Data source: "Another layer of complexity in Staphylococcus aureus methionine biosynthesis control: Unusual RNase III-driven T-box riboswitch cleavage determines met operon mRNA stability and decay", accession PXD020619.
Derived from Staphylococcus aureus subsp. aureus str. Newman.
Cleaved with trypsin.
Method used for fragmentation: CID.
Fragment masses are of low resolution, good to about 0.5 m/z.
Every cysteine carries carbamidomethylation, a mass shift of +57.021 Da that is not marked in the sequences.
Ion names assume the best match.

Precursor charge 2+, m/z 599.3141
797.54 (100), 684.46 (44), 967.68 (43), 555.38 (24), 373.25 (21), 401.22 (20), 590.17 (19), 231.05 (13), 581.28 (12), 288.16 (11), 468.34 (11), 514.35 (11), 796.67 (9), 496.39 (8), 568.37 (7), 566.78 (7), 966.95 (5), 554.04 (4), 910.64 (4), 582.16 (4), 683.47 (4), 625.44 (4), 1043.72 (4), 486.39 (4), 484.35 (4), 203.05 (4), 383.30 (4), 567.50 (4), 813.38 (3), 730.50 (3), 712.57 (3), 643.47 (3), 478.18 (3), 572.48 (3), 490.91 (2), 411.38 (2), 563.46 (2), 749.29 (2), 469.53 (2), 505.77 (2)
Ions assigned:
a2 203.05
b2 231.05
b3 288.16
a4 373.25
b4-H2O 383.30
b4 401.22
y4 411.38
y5 468.34
y5 M+1 469.53
y10++ 484.35
a5 486.39
b5-H2O 496.39
b5 514.35
y6 555.38
prec-H2O++ 590.17
b6-H2O 625.44
b6 643.47
y7 684.46
b7-H2O 712.57
b7 730.50
y8 797.54
y9 910.64
y10 967.68
b11 1043.72
Proposed peptide: TEGIIESGGQAK(+8)
Conf.: 99%
Other candidates: none in contention
Mods: a heavy SILAC label on K12
Cleavages seen: 8 of 11
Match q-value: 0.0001
Measured neutral mass: 1196.614 Da